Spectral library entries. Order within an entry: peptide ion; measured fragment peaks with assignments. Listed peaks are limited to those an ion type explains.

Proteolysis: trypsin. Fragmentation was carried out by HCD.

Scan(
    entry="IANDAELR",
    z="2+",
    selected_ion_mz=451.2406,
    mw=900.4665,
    peaks={157.133: (0.43, "a2"), 158.092: (0.04, "y1-NH3"), 175.119: (0.24, "y1"), 185.128: (0.24, "b2"), 186.085: (0.02, "int AN"), 230.076: (0.08, "int ND"), 271.177: (0.03, "a3"), 288.202: (0.36, "y2"), 301.114: (0.04, "int AND"), 417.247: (0.12, "y3"), 488.282: (0.54, "y4"), 603.307: (0.27, "y5"), 700.320: (0.19, "y6-NH3"), 717.351: (1.00, "y6"), 771.354: (0.16, "y7-NH3"), 788.394: (0.91, "y7")}
)
Certainty: 0.99

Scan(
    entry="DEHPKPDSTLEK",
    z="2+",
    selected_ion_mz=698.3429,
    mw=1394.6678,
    peaks={147.112: (0.12, "y1"), 226.155: (0.25, "int PK"), 249.098: (0.10, "int EH-H2O"), 258.145: (0.10, "y2-H2O"), 267.109: (0.26, "int EH"), 276.155: (0.15, "y2"), 364.126: (0.30, "b3-H2O"), 382.135: (1.00, "b3"), 576.307: (0.35, "y10 2+"), 577.318: (0.25, "y5"), 640.828: (0.11, "y11 2+"), 789.399: (0.48, "y7"), 1014.541: (0.99, "y9")}
)
Certainty: 0.99

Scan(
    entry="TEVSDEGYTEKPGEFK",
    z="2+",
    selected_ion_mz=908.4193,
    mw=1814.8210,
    peaks={203.066: (0.05, "int SD"), 203.102: (0.26, "a2"), 231.096: (1.00, "b2"), 294.182: (0.13, "y2"), 302.133: (0.06, "int VSD"), 330.166: (0.12, "b3"), 577.297: (0.91, "y5"), 705.391: (0.29, "y6"), 743.835: (0.10, "y13 2+"), 793.374: (0.12, "y14 2+"), 935.490: (0.22, "y8"), 1155.571: (0.09, "y10"), 1284.615: (0.08, "y11"), 1399.656: (0.10, "y12")}
)
Certainty: 0.99